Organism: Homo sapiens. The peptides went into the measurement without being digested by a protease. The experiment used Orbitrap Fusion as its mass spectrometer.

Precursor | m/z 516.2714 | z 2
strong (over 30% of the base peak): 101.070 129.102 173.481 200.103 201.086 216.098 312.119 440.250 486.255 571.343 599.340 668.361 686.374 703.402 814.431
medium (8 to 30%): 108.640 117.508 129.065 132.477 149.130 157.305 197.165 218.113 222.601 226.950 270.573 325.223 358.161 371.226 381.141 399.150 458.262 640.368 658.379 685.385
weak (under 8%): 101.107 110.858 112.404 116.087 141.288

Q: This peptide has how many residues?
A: 9 residues in total.

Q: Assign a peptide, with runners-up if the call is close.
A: KIEDLSQQA (confidence 99%)

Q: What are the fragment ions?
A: 101.070: immonium Q, 101.107: a1, 200.103: y2-H2O, 201.086: y2-NH3, 218.113: y2, 358.161: int. IED, 371.226: b3, 458.262: a4, 486.255: b4, 571.343: a5, 599.340: b5, 658.379: a6, 668.361: b6-H2O, 686.374: b6, 814.431: b7

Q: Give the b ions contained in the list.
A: b3, b4, b5, b6 and b7.

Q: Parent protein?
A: Nascent polypeptide-associated complex subunit alpha (NACA, Q13765), residues 127 to 135.

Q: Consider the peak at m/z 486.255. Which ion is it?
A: It is b4 at m/z 486.255: the first 4 residues (KIED), charge 1+.